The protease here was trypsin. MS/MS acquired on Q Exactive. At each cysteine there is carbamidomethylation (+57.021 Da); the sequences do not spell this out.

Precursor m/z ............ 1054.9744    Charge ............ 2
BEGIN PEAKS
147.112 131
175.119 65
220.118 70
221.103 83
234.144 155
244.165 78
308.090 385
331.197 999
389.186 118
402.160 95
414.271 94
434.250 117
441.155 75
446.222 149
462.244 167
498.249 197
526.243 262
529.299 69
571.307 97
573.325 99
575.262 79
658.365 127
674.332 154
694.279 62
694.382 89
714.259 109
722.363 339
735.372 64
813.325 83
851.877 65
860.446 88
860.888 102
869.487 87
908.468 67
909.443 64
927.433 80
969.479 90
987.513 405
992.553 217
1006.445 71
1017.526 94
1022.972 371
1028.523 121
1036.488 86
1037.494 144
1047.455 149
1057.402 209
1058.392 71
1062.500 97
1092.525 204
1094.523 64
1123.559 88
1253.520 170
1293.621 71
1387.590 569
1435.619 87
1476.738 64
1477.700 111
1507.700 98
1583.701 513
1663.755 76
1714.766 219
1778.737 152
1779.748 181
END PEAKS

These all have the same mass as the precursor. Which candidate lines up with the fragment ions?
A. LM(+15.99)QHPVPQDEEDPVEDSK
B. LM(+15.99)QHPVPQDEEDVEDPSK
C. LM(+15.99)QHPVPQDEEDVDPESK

Candidate B. Matching b and y ions: 12 for A, 16 for B and 13 for C.

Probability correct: 0.99
Matched peaks: y3 at 331.197, y12 at 1387.590, y14 at 1583.701, p-64^2+ at 1022.972, b6 at 722.363, b4 at 526.243, a4 at 498.249, b15 isotope at 1779.748, b4-64 at 462.244, y2 at 234.144, y6 at 674.332, b15 at 1778.737, y4 at 446.222, y9 at 1047.455, y1 at 147.112, b6-64 at 658.365, b3 at 389.186, int(PQDEED) at 714.259, y15^2+ at 860.888, b9 at 1062.500, b12 at 1435.619, y5 at 575.262, y15-18^2+ at 851.877